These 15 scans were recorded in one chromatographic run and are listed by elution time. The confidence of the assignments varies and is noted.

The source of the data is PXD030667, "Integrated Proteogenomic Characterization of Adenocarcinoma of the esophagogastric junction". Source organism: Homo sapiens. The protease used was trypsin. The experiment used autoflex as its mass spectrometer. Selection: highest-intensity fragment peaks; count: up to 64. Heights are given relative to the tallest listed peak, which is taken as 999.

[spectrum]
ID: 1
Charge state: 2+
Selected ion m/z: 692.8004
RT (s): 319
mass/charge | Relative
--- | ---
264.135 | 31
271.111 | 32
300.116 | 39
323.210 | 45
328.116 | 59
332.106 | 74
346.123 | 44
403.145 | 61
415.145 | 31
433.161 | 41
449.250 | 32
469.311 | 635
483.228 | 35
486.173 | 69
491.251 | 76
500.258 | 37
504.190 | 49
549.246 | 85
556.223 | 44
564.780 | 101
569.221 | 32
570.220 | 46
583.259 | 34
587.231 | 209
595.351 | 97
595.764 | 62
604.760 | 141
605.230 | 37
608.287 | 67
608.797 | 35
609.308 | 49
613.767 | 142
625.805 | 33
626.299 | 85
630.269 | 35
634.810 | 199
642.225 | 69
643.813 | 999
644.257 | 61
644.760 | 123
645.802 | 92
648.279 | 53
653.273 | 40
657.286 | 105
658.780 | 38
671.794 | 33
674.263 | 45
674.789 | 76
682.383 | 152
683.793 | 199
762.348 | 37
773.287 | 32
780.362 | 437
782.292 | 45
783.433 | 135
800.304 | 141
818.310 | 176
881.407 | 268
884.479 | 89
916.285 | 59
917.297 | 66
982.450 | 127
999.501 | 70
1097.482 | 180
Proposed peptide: ASEDTTSGS[Phospho]PPKK
Certainty: 98%
Intensity explained: 72%; Backbone bonds with an ion: 7 of 12
Peaks accounted for: [(469.311, "y(4)"), (780.362, "y(7)"), (881.407, "y(8)"), (982.450, "y(9)"), (1097.482, "y(10)"), (549.246, "y(10)^2"), (613.767, "y(11)^2"), (657.286, "y(12)^2"), (403.145, "b(4)"), (504.190, "b(5)"), (605.230, "b(6)"), (916.285, "b(9)"), (595.351, "y(6)-H3PO4"), (682.383, "y(7)-H3PO4"), (762.348, "y(7)-H2O"), (783.433, "y(8)-H3PO4"), (884.479, "y(9)-H3PO4"), (999.501, "y(10)-H3PO4"), (500.258, "y(10)-H3PO4^2"), (564.780, "y(11)-H3PO4^2"), (604.760, "y(11)-H2O^2"), (608.287, "y(12)-H3PO4^2"), (648.279, "y(12)-H2O^2"), (486.173, "b(5)-H2O"), (587.231, "b(6)-H2O"), (674.263, "b(7)-H2O"), (818.310, "b(9)-H3PO4"), (643.813, "p-H3PO4^2"), (683.793, "p-H2O^2"), (332.106, "SED internal"), (346.123, "EDT internal")]

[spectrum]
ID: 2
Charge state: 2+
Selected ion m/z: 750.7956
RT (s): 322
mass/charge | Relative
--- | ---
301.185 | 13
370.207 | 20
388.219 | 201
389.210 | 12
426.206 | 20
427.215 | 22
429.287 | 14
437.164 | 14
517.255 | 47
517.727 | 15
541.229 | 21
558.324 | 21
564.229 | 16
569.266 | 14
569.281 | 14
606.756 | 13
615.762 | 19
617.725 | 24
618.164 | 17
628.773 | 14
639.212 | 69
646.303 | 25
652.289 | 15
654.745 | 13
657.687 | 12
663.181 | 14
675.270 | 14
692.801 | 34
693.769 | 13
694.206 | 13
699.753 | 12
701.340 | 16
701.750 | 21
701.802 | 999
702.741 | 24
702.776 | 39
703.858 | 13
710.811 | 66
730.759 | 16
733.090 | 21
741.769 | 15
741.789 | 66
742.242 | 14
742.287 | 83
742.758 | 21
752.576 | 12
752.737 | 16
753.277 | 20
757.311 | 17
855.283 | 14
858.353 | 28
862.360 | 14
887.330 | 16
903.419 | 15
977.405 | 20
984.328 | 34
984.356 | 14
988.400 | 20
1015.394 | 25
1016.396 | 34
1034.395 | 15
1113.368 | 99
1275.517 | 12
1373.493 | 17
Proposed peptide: RAS[Phospho]EDSEEEPSGK
Certainty: 90%
Intensity explained: 66%; Backbone bonds with an ion: 5 of 12
Peaks accounted for: [(388.219, "y(4)"), (517.255, "y(5)"), (646.303, "y(6)"), (977.405, "y(9)"), (639.212, "b(5)"), (855.283, "b(7)"), (984.328, "b(8)"), (1113.368, "b(9)"), (370.207, "y(4)-H2O"), (426.206, "b(4)-H3PO4"), (757.311, "b(7)-H3PO4"), (1015.394, "b(9)-H3PO4"), (701.802, "p-H3PO4^2"), (741.789, "p-H2O^2"), (742.287, "p-NH3^2")]

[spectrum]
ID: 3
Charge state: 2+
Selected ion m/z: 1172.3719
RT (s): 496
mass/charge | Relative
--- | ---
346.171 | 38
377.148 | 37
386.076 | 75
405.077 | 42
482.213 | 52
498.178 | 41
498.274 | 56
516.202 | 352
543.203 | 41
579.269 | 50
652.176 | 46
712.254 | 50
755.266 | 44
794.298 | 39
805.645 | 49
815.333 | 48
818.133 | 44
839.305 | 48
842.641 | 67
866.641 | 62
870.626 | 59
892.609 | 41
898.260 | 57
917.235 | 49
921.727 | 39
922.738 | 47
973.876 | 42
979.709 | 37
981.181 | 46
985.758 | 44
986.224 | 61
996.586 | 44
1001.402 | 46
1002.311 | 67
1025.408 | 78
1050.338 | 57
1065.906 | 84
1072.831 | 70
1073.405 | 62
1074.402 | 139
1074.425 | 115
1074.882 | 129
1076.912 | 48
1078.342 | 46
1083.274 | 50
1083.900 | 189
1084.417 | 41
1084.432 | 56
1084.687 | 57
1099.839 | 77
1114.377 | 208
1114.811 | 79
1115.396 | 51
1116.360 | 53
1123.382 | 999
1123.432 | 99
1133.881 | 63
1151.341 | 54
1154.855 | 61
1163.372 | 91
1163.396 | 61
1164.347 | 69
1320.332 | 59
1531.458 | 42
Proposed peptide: AEGHSDDES[Phospho]DSEGSDS[Phospho]ESTSR
Certainty: 20%
Other possibilities: AEGHSDDES[Phospho]DSEGS[Phospho]DSESTSR (confidence 15%); anything else (confidence 65%)
These differ only in where the modification sits.
Peaks accounted for (best match): [(579.269, "y(5)"), (712.254, "b(7)"), (346.171, "y(3)-NH3"), (1123.432, "y(11)-H3PO4"), (1123.382, "p-H3PO4^2"), (1163.372, "p-H2O^2")]

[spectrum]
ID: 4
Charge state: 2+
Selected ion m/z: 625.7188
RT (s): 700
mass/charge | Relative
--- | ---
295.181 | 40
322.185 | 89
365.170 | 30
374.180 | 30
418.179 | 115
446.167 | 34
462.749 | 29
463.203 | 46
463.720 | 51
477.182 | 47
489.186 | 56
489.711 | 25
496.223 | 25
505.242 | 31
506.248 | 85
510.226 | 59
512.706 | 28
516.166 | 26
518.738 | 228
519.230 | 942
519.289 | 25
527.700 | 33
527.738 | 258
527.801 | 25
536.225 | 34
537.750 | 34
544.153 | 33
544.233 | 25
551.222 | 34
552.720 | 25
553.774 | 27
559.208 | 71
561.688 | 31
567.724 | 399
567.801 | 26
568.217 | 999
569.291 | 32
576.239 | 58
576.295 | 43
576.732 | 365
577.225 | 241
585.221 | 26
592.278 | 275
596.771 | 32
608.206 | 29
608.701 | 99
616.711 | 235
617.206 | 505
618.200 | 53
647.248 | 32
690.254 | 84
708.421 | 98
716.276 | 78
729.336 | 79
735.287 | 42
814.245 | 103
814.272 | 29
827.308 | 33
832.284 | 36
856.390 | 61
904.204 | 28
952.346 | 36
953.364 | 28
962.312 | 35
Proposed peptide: QAGS[Phospho]HSNS[Phospho]FR
Certainty: 90%
Other possibilities: QAGS[Phospho]HS[Phospho]NSFR (confidence 5%)
These differ only in where the modification sits.
Intensity explained: 29%; Backbone bonds with an ion: 5 of 9
Peaks accounted for (best match): [(322.185, "y(2)"), (489.186, "y(3)"), (690.254, "y(5)"), (827.308, "y(6)"), (561.688, "y(9)^2"), (505.242, "y(4)-H3PO4"), (585.221, "y(4)-H2O"), (592.278, "y(5)-H3PO4"), (729.336, "y(6)-H3PO4"), (365.170, "y(6)-H3PO4^2"), (953.364, "y(8)-H3PO4"), (477.182, "y(8)-H3PO4^2"), (512.706, "y(9)-H3PO4^2"), (463.203, "b(5)-H3PO4"), (544.153, "b(5)-NH3"), (576.732, "p-H3PO4^2"), (616.711, "p-H2O^2"), (617.206, "p-NH3^2")]

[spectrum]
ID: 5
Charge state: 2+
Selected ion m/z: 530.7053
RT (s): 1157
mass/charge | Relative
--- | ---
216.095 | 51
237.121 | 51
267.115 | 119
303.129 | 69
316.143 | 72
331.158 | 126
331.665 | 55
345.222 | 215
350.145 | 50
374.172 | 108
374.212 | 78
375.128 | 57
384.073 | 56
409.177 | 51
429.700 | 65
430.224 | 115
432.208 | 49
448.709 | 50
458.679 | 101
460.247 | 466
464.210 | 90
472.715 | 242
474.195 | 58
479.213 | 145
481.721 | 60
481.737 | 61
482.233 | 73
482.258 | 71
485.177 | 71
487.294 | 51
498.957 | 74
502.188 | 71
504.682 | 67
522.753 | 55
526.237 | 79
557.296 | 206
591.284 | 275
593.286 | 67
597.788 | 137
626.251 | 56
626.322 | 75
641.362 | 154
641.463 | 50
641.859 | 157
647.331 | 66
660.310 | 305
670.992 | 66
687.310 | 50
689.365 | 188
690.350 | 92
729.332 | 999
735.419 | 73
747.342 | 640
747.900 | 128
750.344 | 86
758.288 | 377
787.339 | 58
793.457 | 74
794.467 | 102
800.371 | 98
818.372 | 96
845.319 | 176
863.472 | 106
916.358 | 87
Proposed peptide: SGASS[Phospho]MDVAR
Certainty: 99%
Intensity explained: 36%; Backbone bonds with an ion: 6 of 9
Peaks accounted for: [(345.222, "y(3)"), (460.247, "y(4)"), (591.284, "y(5)"), (758.288, "y(6)"), (845.319, "y(7)"), (916.358, "y(8)"), (458.679, "y(8)^2"), (216.095, "b(3)"), (303.129, "b(4)"), (660.310, "y(6)-H3PO4"), (747.342, "y(7)-H3PO4"), (374.172, "y(7)-H3PO4^2"), (818.372, "y(8)-H3PO4"), (481.721, "p-H3PO4^2")]

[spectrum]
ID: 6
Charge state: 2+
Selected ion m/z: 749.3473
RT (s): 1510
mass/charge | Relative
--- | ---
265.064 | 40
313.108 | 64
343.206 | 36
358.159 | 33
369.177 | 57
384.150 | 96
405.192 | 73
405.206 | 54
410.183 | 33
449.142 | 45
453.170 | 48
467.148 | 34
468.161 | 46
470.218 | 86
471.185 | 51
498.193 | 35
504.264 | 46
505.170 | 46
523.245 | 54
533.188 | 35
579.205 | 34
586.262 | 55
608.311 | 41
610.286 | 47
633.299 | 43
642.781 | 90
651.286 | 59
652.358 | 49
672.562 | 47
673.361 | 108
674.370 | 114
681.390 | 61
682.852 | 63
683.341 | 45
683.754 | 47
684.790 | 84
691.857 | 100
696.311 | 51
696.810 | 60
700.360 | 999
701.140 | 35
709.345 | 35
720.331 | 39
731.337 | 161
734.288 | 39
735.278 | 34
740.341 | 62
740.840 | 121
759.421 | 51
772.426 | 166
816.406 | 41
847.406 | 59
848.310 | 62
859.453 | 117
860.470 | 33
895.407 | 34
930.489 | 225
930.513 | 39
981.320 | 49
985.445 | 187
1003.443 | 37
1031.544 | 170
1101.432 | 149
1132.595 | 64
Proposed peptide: S[Phospho]PTTTASVSATAAPR
Certainty: 95%
Intensity explained: 45%; Backbone bonds with an ion: 7 of 14
Peaks accounted for: [(343.206, "y(3)"), (673.361, "y(7)"), (772.426, "y(8)"), (859.453, "y(9)"), (930.489, "y(10)"), (1031.544, "y(11)"), (1132.595, "y(12)"), (467.148, "b(4)"), (608.311, "y(13)-H2O^2"), (369.177, "b(4)-H3PO4"), (449.142, "b(4)-H2O"), (470.218, "b(5)-H3PO4"), (700.360, "p-H3PO4^2"), (740.341, "p-H2O^2"), (740.840, "p-NH3^2")]

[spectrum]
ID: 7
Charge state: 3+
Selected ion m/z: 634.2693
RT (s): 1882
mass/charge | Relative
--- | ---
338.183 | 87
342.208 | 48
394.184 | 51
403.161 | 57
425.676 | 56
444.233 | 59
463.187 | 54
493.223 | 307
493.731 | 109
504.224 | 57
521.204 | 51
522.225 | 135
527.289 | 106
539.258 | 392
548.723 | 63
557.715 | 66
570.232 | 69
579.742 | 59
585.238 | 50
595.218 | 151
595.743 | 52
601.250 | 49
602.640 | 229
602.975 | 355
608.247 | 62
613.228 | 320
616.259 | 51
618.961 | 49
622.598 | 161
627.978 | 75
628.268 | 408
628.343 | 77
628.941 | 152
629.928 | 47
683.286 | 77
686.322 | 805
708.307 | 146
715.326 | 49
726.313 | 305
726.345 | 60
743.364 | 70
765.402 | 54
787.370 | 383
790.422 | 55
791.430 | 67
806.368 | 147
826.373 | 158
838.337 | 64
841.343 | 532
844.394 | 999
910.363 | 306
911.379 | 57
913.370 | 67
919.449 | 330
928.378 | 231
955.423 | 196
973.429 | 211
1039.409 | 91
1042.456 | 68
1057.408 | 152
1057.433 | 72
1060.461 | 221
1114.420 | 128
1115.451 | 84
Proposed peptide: RTS[Phospho]STLDSEGTFNSYR
Certainty: 55%
Other possibilities: RT[Phospho]SSTLDSEGTFNSYR (confidence 20%); RTSS[Phospho]TLDSEGTFNSYR (confidence 20%)
These differ only in where the modification sits.
Peaks accounted for (best match): [(338.183, "y(2)"), (539.258, "y(4)"), (686.322, "y(5)"), (787.370, "y(6)"), (394.184, "y(6)^2"), (844.394, "y(7)"), (973.429, "y(8)"), (1060.461, "y(9)"), (613.228, "b(5)"), (726.313, "b(6)"), (841.343, "b(7)"), (928.378, "b(8)"), (1057.408, "b(9)"), (1114.420, "b(10)"), (557.715, "b(10)^2"), (608.247, "b(11)^2"), (522.225, "y(4)-NH3"), (826.373, "y(7)-H2O"), (955.423, "y(8)-H2O"), (1042.456, "y(9)-H2O"), (579.742, "y(10)-NH3^2"), (595.218, "b(5)-H2O"), (628.343, "b(6)-H3PO4"), (708.307, "b(6)-H2O"), (743.364, "b(7)-H3PO4"), (910.363, "b(8)-H2O"), (1039.409, "b(9)-H2O"), (548.723, "b(10)-H2O^2"), (585.238, "a(5)"), (628.268, "p-H2O^3")]

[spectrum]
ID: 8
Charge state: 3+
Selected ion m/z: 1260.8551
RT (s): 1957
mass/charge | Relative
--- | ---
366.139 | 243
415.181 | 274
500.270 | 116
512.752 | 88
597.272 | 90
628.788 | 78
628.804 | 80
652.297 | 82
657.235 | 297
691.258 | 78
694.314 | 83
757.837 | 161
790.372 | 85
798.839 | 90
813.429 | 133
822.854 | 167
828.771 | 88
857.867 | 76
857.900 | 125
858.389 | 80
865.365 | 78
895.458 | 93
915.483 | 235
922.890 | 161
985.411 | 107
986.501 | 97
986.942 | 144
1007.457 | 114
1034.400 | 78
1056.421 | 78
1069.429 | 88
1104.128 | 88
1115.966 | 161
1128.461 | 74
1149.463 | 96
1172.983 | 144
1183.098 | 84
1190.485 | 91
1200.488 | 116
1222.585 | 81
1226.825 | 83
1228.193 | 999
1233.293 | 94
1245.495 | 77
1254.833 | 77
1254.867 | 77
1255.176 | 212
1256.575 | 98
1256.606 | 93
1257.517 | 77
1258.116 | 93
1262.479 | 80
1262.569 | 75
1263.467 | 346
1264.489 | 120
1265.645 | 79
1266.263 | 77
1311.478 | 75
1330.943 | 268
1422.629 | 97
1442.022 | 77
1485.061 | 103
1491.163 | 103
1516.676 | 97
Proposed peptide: IKEEPVS[Phospho]EEGEEDEEQEAEEEPMDTSPSGLHSK
Certainty: 75%
Other possibilities: IKEEPVSEEGEEDEEQEAEEEPMDTS[Phospho]PSGLHSK (confidence 5%); anything else (confidence 20%)
These differ only in where the modification sits.
Peaks accounted for (best match): [(1256.606, "y(12)"), (628.804, "y(12)^2"), (757.837, "y(14)^2"), (857.867, "y(16)^2"), (1172.983, "y(21)^2"), (500.270, "b(4)"), (1069.429, "b(18)^2"), (1485.061, "b(25)^2"), (895.458, "y(9)-H2O"), (1149.463, "b(20)-H3PO4^2"), (1228.193, "p-H3PO4^3"), (1254.867, "p-H2O^3"), (1255.176, "p-NH3^3")]

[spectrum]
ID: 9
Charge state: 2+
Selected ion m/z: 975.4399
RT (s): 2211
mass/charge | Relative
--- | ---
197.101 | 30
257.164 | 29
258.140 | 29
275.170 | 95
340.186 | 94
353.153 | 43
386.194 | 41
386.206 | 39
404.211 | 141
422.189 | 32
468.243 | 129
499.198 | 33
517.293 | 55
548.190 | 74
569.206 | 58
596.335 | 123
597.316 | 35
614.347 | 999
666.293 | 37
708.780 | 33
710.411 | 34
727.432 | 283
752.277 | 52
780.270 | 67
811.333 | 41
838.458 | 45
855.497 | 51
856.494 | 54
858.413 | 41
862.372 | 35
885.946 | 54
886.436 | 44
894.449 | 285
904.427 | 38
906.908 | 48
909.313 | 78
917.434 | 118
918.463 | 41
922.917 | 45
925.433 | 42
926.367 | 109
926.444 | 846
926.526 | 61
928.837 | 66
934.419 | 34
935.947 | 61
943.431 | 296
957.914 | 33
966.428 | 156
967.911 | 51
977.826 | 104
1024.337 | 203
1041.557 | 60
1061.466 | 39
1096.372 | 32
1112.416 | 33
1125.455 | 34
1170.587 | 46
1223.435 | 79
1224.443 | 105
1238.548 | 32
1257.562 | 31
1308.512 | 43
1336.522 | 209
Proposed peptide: HSQS[Phospho]M[Oxidation]IEDAQLPLEQK
Certainty: 90%
Other possibilities: HS[Phospho]QSM[Oxidation]IEDAQLPLEQK (confidence 5%)
These differ only in where the modification sits.
Intensity explained: 78%; Backbone bonds with an ion: 11 of 15
Peaks accounted for (best match): [(275.170, "y(2)"), (404.211, "y(3)"), (517.293, "y(4)"), (614.347, "y(5)"), (727.432, "y(6)"), (855.497, "y(7)"), (926.526, "y(8)"), (1041.557, "y(9)"), (1170.587, "y(10)"), (906.908, "y(15)^2"), (353.153, "b(3)"), (780.270, "b(6)"), (909.313, "b(7)"), (1024.337, "b(8)"), (548.190, "b(9)^2"), (1223.435, "b(10)"), (1336.522, "b(11)"), (258.140, "y(2)-NH3"), (386.206, "y(3)-H2O"), (596.335, "y(5)-H2O"), (597.316, "y(5)-NH3"), (710.411, "y(6)-NH3"), (838.458, "y(7)-NH3"), (569.206, "b(5)-H3PO4"), (811.333, "b(7)-H3PO4"), (926.367, "b(8)-H3PO4"), (499.198, "b(9)-H3PO4^2"), (1125.455, "b(10)-H3PO4"), (1238.548, "b(11)-H3PO4"), (708.780, "b(12)-NH3^2"), (197.101, "a(2)"), (752.277, "a(6)"), (926.444, "p-H3PO4^2"), (943.431, "p-CH4SO^2"), (966.428, "p-H2O^2"), (340.186, "PLE internal"), (468.243, "PLEQ internal"), (856.494, "y(7) 13C"), (1224.443, "b(10) 13C")]

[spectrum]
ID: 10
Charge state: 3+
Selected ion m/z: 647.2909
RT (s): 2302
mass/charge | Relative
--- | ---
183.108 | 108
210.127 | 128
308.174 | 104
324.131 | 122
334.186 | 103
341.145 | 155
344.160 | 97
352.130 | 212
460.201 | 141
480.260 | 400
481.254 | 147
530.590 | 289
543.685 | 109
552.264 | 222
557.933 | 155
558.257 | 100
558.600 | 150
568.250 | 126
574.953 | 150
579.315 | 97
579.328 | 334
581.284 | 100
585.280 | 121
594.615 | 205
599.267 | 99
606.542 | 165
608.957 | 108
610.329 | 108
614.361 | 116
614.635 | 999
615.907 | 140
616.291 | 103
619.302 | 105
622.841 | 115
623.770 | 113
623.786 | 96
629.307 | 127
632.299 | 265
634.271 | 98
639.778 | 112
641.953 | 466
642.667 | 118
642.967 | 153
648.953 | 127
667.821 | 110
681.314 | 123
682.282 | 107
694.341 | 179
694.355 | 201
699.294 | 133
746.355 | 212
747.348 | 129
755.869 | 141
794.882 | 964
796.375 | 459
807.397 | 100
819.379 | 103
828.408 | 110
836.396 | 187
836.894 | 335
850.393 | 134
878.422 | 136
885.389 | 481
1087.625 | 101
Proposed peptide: AVT[Phospho]PPVKDDNEDVFSAR
Certainty: 90%
Intensity explained: 41%; Backbone bonds with an ion: 6 of 16
Peaks accounted for: [(480.260, "y(4)"), (579.328, "y(5)"), (694.355, "y(6)"), (746.355, "y(13)^2"), (794.882, "y(14)^2"), (885.389, "y(15)^2"), (352.130, "b(3)"), (623.770, "b(11)^2"), (639.778, "y(11)-NH3^2"), (836.396, "y(15)-H3PO4^2"), (632.299, "b(12)-H3PO4^2"), (324.131, "a(3)"), (614.635, "p-H3PO4^3"), (836.894, "y(15)-H3PO4^2 13C")]

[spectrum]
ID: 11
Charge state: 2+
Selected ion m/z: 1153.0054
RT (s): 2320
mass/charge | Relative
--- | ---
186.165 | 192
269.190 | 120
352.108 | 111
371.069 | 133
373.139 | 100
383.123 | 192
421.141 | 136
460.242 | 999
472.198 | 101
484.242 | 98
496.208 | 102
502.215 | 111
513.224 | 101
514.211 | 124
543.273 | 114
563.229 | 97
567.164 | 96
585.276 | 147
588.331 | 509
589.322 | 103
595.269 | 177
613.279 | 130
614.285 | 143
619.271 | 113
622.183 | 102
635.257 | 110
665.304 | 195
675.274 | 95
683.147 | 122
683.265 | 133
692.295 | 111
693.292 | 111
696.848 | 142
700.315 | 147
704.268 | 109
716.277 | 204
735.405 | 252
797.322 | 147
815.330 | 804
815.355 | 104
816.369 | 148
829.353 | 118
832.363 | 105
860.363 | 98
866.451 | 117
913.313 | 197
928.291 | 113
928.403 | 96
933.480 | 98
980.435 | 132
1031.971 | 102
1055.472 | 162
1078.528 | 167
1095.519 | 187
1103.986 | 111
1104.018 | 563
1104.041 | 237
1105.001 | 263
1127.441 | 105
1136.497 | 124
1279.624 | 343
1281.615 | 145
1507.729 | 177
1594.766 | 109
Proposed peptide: VISDS[Phospho]ESDIGGSDVEFKPDTK
Certainty: 50%
Other possibilities: VIS[Phospho]DSESDIGGSDVEFKPDTK (confidence 35%); VISDSES[Phospho]DIGGSDVEFKPDTK (confidence 10%)
These differ only in where the modification sits.
Peaks accounted for (best match): [(460.242, "y(4)"), (588.331, "y(5)"), (735.405, "y(6)"), (1078.528, "y(9)"), (1279.624, "y(12)"), (696.848, "y(13)^2"), (1507.729, "y(14)"), (1594.766, "y(15)"), (913.313, "b(8)"), (484.242, "b(5)-H3PO4"), (613.279, "b(6)-H3PO4"), (700.315, "b(7)-H3PO4"), (815.330, "b(8)-H3PO4"), (980.435, "b(19)-H3PO4^2"), (1104.018, "p-H3PO4^2")]

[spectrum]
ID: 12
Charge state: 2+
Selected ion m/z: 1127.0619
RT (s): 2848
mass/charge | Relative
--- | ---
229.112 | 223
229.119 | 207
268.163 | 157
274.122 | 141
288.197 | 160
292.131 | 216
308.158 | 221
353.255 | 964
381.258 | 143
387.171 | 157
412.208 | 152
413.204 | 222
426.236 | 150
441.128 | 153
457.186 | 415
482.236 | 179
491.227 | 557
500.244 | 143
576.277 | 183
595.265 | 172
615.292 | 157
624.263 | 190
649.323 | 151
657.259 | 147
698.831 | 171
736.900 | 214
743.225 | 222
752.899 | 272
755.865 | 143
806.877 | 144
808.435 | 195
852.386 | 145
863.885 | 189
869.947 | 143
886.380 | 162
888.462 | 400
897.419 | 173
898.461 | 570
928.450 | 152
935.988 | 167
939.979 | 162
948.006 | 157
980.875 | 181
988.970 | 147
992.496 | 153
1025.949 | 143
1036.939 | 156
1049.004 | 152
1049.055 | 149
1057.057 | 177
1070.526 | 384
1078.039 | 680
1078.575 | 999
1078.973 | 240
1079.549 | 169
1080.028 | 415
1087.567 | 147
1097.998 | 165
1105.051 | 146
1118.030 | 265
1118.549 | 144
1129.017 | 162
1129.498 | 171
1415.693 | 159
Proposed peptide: LPGIPQGNLGAAVS[Phospho]PTSIHTDK
Certainty: 60%
Other possibilities: anything else (confidence 40%)
Peaks accounted for: [(500.244, "y(4)"), (898.461, "y(8)"), (1070.526, "y(21)^2"), (268.163, "b(3)"), (482.236, "y(4)-H2O"), (928.450, "y(18)-NH3^2"), (1118.549, "p-NH3^2")]

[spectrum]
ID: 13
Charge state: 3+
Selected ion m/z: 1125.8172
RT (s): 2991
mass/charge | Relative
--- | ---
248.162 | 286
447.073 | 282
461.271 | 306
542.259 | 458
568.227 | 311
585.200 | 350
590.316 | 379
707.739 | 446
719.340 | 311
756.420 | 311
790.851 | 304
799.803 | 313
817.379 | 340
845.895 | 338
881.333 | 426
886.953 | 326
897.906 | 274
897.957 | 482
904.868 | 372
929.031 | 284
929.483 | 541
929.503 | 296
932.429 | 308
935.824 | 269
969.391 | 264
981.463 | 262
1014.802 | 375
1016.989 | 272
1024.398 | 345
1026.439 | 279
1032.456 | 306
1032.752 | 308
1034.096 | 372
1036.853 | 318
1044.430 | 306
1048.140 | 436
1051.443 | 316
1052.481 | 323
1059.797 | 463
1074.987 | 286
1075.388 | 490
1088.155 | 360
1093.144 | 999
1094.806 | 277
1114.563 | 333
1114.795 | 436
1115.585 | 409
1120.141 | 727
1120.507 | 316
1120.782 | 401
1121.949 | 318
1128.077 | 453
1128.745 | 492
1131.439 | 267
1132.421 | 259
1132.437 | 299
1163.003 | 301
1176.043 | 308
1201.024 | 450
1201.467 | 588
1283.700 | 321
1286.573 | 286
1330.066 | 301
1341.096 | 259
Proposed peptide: ENDPM[Oxidation]DSHQSQES[Phospho]PNLENIANPLEENVTK
Certainty: 55%
Other possibilities: ENDPM[Oxidation]DSHQS[Phospho]QESPNLENIANPLEENVTK (confidence 20%); ENDPM[Oxidation]DS[Phospho]HQSQESPNLENIANPLEENVTK (confidence 15%)
These differ only in where the modification sits.
Peaks accounted for (best match): [(248.162, "y(2)"), (461.271, "y(4)"), (590.316, "y(5)"), (929.503, "y(8)"), (1114.563, "y(10)"), (897.957, "y(16)^2"), (981.463, "y(17)^2"), (1131.439, "b(19)^2"), (585.200, "b(5)-H2O"), (1093.144, "p-H3PO4^3"), (1120.141, "p-NH3^3")]

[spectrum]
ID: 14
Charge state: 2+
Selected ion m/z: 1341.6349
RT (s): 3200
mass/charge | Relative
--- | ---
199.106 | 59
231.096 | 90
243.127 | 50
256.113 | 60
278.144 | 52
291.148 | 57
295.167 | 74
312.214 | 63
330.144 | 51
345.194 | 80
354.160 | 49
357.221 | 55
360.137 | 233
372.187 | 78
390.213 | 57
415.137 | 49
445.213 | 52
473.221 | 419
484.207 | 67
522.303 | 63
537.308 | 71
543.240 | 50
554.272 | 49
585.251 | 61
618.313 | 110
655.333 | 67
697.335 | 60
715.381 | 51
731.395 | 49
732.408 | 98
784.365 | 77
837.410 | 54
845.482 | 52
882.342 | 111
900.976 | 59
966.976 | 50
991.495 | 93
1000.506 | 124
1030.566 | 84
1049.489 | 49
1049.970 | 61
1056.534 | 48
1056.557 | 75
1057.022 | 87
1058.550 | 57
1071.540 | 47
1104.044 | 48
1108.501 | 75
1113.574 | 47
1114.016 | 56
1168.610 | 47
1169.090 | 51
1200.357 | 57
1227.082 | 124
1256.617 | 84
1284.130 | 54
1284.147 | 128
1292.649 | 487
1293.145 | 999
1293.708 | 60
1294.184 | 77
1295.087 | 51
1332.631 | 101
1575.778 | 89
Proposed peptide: TEELIES[Phospho]PKLESSEGEIIQTVDR
Certainty: 90%
Intensity explained: 50%; Backbone bonds with an ion: 8 of 22
Peaks accounted for: [(618.313, "y(5)"), (731.395, "y(6)"), (1030.566, "y(9)"), (1575.778, "y(14)"), (900.976, "y(16)^2"), (231.096, "b(2)"), (360.137, "b(3)"), (473.221, "b(4)"), (882.342, "b(7)"), (372.187, "y(3)-NH3"), (1056.534, "y(19)-H3PO4^2"), (697.335, "b(6)-H2O"), (784.365, "b(7)-H3PO4"), (1292.649, "p-H3PO4^2"), (1332.631, "p-H2O^2"), (1293.145, "p-H3PO4^2 13C")]

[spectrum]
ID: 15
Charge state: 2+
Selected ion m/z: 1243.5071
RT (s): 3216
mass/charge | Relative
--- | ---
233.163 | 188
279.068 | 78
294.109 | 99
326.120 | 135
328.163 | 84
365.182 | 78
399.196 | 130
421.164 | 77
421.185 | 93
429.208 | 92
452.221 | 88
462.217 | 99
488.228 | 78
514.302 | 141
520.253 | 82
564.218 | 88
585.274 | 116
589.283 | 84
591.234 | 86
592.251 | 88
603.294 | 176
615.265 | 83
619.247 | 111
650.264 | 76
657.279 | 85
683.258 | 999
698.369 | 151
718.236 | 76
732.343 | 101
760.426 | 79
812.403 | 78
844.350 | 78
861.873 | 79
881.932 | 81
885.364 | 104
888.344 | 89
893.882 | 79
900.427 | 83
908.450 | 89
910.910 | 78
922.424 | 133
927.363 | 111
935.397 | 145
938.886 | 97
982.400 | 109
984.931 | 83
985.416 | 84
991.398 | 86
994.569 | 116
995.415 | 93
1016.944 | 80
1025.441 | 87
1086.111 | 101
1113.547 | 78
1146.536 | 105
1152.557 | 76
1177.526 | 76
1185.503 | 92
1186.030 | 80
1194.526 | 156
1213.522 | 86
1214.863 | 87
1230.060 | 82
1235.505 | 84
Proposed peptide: FIC[Carbamidomethyl]VT[Phospho]PTTC[Carbamidomethyl]SNTIDLPM[Oxidation]S[Phospho]PR
Certainty: 50%
Other possibilities: FIC[Carbamidomethyl]VTPTTC[Carbamidomethyl]S[Phospho]NTIDLPM[Oxidation]S[Phospho]PR (confidence 20%); FIC[Carbamidomethyl]VTPTT[Phospho]C[Carbamidomethyl]SNTIDLPM[Oxidation]S[Phospho]PR (confidence 10%); FIC[Carbamidomethyl]VTPTTC[Carbamidomethyl]SNT[Phospho]IDLPM[Oxidation]S[Phospho]PR (confidence 5%); anything else (confidence 15%)
These differ only in where the modification sits.
Peaks accounted for (best match): [(683.258, "y(5)"), (421.185, "b(3)"), (520.253, "b(4)"), (421.164, "y(3)-H2O"), (488.228, "y(4)-H3PO4"), (585.274, "y(5)-H3PO4"), (698.369, "y(6)-H3PO4"), (732.343, "y(6)-CH4SO"), (603.294, "b(5)-H3PO4"), (982.400, "b(8)-H2O"), (233.163, "a(2)"), (1194.526, "p-H3PO4^2")]